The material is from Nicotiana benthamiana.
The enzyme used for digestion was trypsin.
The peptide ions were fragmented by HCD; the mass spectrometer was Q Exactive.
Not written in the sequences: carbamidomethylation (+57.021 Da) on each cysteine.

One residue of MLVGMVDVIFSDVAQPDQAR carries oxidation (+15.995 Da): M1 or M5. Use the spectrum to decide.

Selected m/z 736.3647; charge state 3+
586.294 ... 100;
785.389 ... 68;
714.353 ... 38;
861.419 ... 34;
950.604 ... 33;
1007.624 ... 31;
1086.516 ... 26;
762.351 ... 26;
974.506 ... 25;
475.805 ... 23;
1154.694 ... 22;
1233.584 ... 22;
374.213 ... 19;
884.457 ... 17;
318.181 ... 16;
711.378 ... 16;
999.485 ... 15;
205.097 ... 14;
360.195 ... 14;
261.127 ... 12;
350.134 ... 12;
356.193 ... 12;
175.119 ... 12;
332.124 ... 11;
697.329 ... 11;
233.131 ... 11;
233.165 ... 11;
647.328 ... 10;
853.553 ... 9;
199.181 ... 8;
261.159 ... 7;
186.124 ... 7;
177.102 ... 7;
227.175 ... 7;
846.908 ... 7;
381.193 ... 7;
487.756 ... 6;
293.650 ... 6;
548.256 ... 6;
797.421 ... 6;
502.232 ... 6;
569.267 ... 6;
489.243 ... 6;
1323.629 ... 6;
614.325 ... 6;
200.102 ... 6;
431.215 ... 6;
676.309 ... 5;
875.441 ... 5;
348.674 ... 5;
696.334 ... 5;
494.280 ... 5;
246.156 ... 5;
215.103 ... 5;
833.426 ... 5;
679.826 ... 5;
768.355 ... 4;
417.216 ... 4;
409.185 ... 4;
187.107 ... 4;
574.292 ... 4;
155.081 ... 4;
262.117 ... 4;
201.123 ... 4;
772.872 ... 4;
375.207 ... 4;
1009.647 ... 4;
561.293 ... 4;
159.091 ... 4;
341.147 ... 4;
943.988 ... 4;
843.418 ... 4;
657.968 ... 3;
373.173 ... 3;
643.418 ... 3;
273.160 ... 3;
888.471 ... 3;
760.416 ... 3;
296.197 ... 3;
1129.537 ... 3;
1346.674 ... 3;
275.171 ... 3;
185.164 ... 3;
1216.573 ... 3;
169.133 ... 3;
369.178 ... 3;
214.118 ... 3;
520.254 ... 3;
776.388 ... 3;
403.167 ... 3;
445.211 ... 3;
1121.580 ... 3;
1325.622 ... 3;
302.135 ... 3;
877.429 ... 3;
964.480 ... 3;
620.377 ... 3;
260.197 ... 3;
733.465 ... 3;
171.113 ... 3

Agreement with b2 at 261.127, b3 at 360.195 and b4 at 417.216 is found for M1 but not for M5. The modification is assigned to M1: M(+15.99)LVGMVDVIFSDVAQPDQAR.

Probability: 99%
Peak assignments: y1 at 175.119 | y2 at 246.156 | y3 at 374.213 | y4 at 489.243 | y5 at 586.294 | y5++ at 293.650 | y6 at 714.353 | y7 at 785.389 | y8 at 884.457 | y9 at 999.485 | y10 at 1086.516 | y11 at 1233.584 | y12 at 1346.674 | b2 at 261.127 | b3 at 360.195 | b4 at 417.216 | b5 at 548.256 | b6 at 647.328 | b7 at 762.351 | b8 at 861.419 | b9 at 974.506 | b10 at 1121.580 | b12 at 1323.629 | y5-NH3 at 569.267 | y6-NH3 at 697.329 | y6-H2O++ at 348.674 | b3-CH4SO at 296.197 | b8-CH4SO at 797.421 | a2 at 233.131 | a8 at 833.426 | int(VA) at 171.113 | int(VD-CO) at 187.107 | int(AQ) at 200.102 | int(VD) at 215.103 | int(IF-CO) at 233.165 | int(IF) at 261.159 | int(SDV) at 302.135 | int(FSD-H2O) at 332.124 | int(QPD) at 341.147 | int(FSD) at 350.134 | int(SDVA) at 373.173 | int(GMVD) at 403.167 | int(MVDV) at 445.211